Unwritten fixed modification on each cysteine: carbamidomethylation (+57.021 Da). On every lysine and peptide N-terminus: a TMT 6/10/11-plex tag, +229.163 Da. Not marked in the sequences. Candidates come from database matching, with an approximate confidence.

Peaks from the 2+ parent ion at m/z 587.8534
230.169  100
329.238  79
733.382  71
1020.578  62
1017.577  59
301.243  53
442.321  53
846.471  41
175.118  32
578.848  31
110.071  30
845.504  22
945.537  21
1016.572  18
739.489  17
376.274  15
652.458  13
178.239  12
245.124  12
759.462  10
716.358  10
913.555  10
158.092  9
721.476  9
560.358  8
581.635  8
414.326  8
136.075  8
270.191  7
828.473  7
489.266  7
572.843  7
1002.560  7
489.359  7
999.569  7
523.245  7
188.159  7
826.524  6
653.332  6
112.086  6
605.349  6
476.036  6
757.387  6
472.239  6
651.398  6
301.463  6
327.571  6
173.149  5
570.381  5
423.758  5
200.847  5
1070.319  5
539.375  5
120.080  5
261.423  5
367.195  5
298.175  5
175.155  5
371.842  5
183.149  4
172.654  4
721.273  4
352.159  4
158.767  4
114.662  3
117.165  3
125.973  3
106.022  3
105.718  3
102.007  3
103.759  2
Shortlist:
1) VLPLSSSSR | 0.99
Modified residues: only the fixed ones | Precursor mass error: +0.2 ppm | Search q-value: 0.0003 | Source protein: Sushi domain containing 2 (SUSD2, A0ABI7ZJR8) | Order not shown by the fragments: none
Peak annotations: 175.118 [y1] | 523.245 [y5] | 733.382 [y7] | 367.195 [y7²⁺] | 846.471 [y8] | 329.238 [b1] | 442.321 [b2] | 539.375 [b3] | 652.458 [b4] | 739.489 [b5] | 826.524 [b6] | 913.555 [b7] | 158.092 [y1-NH3] | 245.124 [y2-NH3] | 716.358 [y7-NH3] | 721.476 [b5-H2O] | 301.243 [a1] | 414.326 [a2] | 578.848 [parent-H2O²⁺] | 298.175 [int PLS] | 472.239 [int PLSSS] | 112.086 [immonium R-NH3] | 230.169 [intact tag]

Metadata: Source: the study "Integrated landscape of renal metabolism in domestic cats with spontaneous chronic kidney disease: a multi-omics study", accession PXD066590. Organism(s): Felis catus. Sample conditions: material: kidney medulla. For digestion, trypsin was used. Measured on Orbitrap Fusion Lumos.